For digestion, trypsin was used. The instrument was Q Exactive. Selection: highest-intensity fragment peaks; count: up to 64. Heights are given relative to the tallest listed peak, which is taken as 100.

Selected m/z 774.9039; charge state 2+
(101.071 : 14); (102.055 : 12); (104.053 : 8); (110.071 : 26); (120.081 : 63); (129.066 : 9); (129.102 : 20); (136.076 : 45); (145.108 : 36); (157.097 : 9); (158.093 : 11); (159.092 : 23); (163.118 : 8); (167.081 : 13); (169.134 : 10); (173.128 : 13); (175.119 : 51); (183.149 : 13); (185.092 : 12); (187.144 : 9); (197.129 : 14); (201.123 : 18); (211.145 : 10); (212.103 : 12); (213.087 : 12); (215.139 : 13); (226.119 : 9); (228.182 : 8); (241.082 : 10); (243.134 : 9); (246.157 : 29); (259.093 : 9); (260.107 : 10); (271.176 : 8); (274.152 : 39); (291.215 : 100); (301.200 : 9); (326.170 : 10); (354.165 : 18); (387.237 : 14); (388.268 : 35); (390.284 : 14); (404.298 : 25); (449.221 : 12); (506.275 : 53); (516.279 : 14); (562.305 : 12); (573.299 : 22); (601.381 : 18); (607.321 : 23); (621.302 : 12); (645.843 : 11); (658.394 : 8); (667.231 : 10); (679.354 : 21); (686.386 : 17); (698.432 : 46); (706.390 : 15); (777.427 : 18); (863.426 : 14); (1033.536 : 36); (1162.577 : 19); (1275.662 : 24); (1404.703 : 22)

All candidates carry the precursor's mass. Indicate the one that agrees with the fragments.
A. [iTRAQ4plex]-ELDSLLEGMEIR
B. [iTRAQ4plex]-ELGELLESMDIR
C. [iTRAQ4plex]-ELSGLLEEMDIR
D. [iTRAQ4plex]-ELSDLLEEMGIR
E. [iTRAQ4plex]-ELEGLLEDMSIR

E, that is, [iTRAQ4plex]-ELEGLLEDMSIR.

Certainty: 99%
Peak assignments: {"y1": 175.119, "y4": 506.275, "y5": 621.302, "y7": 863.426, "y9": 1033.536, "y10": 1162.577, "y11": 1275.662, "b1": 274.152, "b2": 387.237, "b3": 516.279, "b4": 573.299, "b5": 686.386, "y1-NH3": 158.093, "y2-NH3": 271.176, "a1": 246.157, "a5": 658.394, "Imm-E": 102.055, "Imm-M": 104.053, "whole tag": 145.108}